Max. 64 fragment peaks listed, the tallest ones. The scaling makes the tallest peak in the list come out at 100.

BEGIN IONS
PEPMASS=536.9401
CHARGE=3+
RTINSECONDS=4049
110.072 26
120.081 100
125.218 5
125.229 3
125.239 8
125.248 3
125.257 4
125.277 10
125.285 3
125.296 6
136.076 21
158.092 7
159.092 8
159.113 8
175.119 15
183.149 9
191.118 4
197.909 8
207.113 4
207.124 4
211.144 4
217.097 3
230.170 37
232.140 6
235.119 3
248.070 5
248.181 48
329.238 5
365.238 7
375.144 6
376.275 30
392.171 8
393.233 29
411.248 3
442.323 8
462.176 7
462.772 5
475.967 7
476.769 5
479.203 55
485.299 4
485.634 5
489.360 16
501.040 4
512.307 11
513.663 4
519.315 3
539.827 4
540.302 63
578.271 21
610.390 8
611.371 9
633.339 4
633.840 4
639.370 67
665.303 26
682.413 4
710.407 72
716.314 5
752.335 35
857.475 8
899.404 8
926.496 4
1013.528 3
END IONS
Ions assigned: 175.12: y1, 232.14: y2, 392.17: y3, 479.20: y4, 578.27: y5, 665.30: y6, 752.34: y7, 899.40: y8, 393.23: b1, 540.30: b2, 639.37: b3, 710.41: b4, 857.48: b5, 158.09: y1-NH3, 375.14: y3-NH3, 462.18: y4-NH3, 926.50: b6-H2O, 1013.53: b7-H2O, 365.24: a1, 512.31: a2, 611.37: a3, 682.41: a4, 248.07: internal SC(cam), 120.08: F immonium, 136.08: Y immonium, 230.17: intact tag
ID: (tmt)-YFVAFSSVSC(cam)GR (99%)
Elemental formula: C70[13C]4H110N17[15N]O20S | Matched intensity: 68% | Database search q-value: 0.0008 | Observed mass: 1607.798 Da

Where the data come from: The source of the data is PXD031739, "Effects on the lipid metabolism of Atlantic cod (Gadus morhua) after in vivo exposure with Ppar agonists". Sample origin: Gadus morhua. Juvenile male Atlantic cod were injected with the Ppar agonists WY-14,643 or GW501516 at low and high dose, or with solvent control. Liver proteomics with TMT 10-plex labelling was used to study effects on lipid metabolism. Conditions of this sample: material: liver. The proteins were cleaved with trypsin. Spectra were recorded on Q Exactive using HCD fragmentation.